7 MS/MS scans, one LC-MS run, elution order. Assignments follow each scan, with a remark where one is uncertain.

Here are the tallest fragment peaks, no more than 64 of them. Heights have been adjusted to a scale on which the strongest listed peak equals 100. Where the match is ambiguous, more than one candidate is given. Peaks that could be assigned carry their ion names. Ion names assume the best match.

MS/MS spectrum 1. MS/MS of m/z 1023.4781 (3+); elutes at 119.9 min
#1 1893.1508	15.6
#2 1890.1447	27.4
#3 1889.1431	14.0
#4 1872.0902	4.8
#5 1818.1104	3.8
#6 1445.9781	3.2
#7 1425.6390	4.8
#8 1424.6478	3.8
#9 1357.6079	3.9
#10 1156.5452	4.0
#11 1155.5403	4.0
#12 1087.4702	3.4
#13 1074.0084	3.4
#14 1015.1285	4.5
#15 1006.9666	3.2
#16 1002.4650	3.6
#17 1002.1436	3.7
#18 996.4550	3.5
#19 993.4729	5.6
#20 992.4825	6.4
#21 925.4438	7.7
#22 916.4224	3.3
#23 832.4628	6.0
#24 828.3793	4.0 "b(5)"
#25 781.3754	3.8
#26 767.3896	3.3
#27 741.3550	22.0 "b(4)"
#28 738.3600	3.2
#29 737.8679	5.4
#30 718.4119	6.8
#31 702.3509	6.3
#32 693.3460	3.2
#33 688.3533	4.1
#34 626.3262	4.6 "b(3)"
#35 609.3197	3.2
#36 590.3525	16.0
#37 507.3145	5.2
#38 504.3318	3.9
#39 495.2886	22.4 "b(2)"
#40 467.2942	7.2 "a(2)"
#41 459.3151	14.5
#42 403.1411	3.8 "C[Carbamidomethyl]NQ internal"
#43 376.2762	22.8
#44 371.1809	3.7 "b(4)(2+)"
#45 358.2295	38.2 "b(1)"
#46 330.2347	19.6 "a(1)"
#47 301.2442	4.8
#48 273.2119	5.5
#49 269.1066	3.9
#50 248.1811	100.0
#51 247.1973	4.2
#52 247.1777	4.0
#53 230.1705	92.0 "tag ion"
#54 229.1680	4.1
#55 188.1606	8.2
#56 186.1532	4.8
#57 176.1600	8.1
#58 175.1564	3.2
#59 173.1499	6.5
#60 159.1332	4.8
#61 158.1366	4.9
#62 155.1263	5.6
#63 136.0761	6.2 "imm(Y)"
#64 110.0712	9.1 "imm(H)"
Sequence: [TMT6plex]-QHMDSSTSAASSSNYC[Carbamidomethyl]NQMMK[TMT6plex]SR picked at isotope +2 60%

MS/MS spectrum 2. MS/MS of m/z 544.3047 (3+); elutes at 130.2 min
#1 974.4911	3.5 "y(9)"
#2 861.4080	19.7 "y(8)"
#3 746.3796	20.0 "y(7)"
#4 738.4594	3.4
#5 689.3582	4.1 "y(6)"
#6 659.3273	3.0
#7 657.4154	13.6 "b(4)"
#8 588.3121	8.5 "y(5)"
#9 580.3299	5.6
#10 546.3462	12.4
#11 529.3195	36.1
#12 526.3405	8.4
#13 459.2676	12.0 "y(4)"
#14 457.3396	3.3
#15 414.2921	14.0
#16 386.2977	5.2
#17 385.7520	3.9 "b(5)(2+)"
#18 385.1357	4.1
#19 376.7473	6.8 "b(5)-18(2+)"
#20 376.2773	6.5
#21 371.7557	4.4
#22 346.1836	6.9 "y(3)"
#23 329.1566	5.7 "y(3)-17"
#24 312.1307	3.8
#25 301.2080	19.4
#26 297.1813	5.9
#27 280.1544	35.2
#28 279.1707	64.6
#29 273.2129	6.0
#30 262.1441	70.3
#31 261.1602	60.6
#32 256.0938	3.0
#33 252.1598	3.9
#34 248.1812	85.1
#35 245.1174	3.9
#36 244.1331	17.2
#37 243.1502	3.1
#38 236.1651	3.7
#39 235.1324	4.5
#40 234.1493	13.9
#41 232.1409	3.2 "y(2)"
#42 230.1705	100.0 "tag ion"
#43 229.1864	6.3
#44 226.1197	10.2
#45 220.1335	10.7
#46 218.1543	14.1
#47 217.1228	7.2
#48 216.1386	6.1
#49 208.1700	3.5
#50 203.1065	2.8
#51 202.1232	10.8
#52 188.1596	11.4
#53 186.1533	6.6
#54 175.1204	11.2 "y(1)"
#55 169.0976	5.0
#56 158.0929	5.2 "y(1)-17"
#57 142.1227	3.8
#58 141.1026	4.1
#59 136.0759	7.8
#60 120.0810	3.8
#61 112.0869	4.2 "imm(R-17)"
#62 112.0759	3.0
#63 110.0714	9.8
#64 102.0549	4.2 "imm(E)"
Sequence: ALDK[TMT6plex]LDGTEINGR 90%

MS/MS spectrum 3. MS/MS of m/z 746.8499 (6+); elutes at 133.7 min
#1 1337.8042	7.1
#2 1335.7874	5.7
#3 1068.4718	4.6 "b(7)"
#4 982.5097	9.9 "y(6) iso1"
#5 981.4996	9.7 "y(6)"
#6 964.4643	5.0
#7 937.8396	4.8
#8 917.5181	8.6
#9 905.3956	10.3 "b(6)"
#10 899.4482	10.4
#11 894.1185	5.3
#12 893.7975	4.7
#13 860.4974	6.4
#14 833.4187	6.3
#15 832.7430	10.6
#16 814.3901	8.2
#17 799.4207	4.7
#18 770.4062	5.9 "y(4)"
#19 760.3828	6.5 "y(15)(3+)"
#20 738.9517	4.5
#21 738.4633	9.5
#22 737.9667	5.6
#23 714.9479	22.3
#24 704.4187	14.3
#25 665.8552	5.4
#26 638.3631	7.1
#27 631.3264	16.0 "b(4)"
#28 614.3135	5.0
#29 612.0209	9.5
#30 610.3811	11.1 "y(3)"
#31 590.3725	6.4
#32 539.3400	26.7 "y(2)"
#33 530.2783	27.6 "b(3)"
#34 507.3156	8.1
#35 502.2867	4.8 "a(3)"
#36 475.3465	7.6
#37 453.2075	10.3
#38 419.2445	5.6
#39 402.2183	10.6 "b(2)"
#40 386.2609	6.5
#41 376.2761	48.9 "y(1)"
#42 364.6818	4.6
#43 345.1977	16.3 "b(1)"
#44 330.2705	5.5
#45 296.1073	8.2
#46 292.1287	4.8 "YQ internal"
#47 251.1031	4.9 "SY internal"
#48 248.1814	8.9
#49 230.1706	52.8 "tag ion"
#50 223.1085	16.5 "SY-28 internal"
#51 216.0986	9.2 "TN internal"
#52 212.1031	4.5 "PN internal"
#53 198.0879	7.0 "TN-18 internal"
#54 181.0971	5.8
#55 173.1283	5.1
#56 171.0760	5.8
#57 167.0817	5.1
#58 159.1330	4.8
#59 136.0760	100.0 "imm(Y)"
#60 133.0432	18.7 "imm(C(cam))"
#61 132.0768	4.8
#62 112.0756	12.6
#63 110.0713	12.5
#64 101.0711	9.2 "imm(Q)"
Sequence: [TMT6plex]-N[Deamidated]GQTNC[Carbamidomethyl]YQSYSTM[Oxidation]SITDC[Carbamidomethyl]RETGSSK[TMT6plex]YPNC[Carbamidomethyl]AYK[TMT6plex] 90%

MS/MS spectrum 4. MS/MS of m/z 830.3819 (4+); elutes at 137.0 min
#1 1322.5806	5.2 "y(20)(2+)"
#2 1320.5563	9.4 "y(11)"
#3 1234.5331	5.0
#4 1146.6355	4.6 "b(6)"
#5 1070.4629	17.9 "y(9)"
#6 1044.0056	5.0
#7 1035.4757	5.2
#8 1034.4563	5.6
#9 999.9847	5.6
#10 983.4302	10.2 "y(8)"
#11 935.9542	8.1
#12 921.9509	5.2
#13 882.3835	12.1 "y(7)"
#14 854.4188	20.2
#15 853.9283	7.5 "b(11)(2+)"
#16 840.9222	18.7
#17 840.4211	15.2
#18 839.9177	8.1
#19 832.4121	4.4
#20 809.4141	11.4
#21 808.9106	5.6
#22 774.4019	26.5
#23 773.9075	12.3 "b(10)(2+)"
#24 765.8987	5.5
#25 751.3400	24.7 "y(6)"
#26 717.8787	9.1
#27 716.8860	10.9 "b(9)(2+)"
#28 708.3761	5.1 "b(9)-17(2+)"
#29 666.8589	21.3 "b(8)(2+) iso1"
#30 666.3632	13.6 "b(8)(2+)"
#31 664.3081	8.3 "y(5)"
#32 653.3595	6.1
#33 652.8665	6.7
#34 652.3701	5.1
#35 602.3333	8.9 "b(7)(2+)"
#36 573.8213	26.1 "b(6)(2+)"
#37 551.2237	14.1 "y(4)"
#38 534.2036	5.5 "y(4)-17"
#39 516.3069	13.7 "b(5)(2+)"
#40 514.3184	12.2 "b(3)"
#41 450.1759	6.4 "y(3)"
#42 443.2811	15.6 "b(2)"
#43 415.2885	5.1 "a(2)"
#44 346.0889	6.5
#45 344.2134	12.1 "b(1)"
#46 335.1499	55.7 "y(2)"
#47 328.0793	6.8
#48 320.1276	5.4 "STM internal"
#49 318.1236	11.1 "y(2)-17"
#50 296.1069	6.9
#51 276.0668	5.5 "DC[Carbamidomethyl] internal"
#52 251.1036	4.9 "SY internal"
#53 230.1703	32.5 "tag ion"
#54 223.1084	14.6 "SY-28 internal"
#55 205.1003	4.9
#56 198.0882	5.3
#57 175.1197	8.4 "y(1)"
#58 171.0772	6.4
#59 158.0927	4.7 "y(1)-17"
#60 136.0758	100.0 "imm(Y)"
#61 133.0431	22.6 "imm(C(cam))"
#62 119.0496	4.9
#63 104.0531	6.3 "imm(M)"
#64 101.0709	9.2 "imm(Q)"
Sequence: [TMT6plex]-NVAC[Carbamidomethyl]K[TMT6plex]N[Deamidated]GQTNC[Carbamidomethyl]YQSYSTMSITDC[Carbamidomethyl]R picked at isotope +1 90%

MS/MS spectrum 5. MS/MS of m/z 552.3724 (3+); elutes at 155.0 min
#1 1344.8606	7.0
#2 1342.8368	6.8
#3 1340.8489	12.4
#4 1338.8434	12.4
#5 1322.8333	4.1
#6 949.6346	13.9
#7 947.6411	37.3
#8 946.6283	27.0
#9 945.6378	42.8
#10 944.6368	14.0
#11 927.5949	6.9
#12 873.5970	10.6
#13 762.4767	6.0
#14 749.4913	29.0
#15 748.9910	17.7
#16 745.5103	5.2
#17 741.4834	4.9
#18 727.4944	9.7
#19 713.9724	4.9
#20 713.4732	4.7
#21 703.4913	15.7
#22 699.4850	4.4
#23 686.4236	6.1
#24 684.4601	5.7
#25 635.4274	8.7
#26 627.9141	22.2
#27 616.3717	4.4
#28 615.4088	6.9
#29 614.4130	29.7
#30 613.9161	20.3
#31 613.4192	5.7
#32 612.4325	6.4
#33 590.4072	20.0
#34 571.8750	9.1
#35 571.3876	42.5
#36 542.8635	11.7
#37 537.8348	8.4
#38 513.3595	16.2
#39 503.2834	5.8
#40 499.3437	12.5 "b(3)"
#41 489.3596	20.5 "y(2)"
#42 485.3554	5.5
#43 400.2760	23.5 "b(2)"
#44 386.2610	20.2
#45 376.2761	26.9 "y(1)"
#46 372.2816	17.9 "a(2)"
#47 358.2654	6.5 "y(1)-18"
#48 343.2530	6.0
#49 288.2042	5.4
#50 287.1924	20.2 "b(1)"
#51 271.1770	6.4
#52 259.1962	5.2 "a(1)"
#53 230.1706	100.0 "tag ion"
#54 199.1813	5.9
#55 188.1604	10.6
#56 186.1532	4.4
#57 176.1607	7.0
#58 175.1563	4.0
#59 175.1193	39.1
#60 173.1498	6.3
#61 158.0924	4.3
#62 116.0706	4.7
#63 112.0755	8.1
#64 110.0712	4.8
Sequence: [TMT6plex]-GLVARLDPLIK[TMT6plex] picked at isotope +2 75%

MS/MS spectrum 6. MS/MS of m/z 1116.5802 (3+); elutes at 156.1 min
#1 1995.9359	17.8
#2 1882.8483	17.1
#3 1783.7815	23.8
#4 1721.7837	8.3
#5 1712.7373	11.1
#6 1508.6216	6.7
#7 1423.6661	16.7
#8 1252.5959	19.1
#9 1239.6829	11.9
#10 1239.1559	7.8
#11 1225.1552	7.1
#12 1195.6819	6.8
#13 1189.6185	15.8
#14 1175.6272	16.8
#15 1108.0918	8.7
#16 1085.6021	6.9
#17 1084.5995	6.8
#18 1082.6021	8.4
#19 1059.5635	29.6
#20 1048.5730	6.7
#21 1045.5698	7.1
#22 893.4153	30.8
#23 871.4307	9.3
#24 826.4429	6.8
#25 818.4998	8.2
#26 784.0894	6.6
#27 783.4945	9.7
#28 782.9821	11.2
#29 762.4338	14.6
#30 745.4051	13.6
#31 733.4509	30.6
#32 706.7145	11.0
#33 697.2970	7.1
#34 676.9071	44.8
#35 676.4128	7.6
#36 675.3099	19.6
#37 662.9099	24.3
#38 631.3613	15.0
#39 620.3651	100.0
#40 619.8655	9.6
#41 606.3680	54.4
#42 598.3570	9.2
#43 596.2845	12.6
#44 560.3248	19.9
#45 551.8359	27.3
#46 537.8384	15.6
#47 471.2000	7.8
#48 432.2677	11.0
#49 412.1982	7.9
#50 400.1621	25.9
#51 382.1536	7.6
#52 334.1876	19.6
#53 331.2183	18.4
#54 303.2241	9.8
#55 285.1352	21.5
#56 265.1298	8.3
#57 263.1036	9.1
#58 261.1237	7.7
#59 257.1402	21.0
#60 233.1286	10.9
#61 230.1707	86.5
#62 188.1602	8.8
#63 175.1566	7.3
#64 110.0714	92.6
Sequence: unassigned

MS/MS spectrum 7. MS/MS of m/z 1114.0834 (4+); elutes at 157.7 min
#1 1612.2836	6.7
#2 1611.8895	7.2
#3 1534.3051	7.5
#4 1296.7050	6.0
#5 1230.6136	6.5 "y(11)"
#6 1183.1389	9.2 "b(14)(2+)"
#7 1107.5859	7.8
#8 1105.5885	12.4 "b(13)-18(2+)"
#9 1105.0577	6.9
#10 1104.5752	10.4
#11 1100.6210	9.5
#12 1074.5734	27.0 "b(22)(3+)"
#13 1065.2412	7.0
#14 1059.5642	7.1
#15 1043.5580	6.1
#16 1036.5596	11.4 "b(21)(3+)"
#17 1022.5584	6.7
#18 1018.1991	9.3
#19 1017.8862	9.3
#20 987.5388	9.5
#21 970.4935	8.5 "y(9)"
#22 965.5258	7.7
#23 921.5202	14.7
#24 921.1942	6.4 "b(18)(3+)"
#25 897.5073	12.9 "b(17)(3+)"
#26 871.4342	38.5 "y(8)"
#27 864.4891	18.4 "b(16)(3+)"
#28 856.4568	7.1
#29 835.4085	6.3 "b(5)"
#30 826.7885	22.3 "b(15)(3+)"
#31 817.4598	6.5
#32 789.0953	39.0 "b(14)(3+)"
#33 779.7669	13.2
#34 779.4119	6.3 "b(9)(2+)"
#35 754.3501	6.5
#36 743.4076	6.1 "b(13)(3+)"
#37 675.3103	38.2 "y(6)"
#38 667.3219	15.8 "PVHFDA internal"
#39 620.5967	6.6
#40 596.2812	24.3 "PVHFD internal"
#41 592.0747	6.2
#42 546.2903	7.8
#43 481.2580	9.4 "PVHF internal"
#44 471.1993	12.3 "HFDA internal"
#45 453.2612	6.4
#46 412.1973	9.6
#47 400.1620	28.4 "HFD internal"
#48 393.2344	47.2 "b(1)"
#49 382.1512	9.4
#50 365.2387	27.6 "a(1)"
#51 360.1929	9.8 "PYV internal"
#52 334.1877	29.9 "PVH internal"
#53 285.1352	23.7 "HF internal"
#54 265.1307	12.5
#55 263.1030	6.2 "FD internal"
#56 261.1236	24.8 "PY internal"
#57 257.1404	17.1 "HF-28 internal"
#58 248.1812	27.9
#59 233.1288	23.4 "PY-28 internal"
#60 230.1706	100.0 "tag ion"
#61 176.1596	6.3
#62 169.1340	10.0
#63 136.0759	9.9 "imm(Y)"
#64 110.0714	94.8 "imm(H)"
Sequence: [TMT6plex]-YPNC[Carbamidomethyl]AYK[TMT6plex]TTQANK[TMT6plex]HIIVAC[Carbamidomethyl]EGNPYVPVHFDASV picked at isotope +2 85%

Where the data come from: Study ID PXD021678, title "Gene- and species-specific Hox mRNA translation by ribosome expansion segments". In terms of species, the sample is from Mus musculus. The study asks how a stem-loop in the 5' UTR of mouse Hoxa9 mRNA recruits ribosomes through rRNA expansion segment ES9S. RNA-protein complexes were pulled down with 4xS1m-aptamer fusion RNAs (Hoxa9 elements P3 and P4 in C3H/10T1/2 cell lysate; Hoxa9 IRES180 and an unrelated viral IRES in E11.5 embryo lysate) against an aptamer-only control, and quantified by TMT 6plex. Sample conditions: strain: C3H/10T1/2; material: cell lysate; extract: 4xS1m aptamer RNA pulldown, RNase A eluate. The protease used was trypsin. The peptide ions were fragmented by HCD; the mass spectrometer was LTQ Orbitrap Elite.